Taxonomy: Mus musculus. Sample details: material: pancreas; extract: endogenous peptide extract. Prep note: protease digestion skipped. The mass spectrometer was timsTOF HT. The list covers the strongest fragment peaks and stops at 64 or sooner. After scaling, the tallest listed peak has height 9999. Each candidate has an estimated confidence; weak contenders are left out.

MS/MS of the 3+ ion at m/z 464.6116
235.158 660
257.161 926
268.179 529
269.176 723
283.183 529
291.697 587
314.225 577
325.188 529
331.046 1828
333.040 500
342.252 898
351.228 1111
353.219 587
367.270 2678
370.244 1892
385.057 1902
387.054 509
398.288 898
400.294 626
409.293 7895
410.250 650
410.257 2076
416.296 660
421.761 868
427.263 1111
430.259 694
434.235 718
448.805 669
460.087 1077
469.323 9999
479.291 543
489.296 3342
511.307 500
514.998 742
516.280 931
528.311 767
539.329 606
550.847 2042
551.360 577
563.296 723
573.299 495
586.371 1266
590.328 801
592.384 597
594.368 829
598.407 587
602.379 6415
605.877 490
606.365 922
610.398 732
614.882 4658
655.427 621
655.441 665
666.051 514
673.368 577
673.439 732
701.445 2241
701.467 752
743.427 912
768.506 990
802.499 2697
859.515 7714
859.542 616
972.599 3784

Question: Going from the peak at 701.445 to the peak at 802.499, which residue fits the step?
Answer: The residue matching the gap of 101.054 is threonine (T), residue mass 101.048.

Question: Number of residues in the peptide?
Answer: It has 12 residues.

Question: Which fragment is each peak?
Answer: 489.296 y3, 602.379 y4, 701.445 y5, 351.228 y5²⁺, 802.499 y6, 859.515 y7, 430.259 y7²⁺, 972.599 y8, 550.847 y9²⁺, 586.371 y10²⁺, 614.882 y11²⁺, 410.257 y11³⁺, 590.328 b6, 594.368 b11²⁺, 605.877 y11-H2O²⁺, 606.365 y11-NH3²⁺, 516.280 b5-NH3, 573.299 b6-NH3, 673.368 b7-H2O, 257.161 internal-GAK, 370.244 internal-GAKL, 398.288 internal-IRK

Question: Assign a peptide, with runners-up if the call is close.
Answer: YGAKLGTVIRKW - secure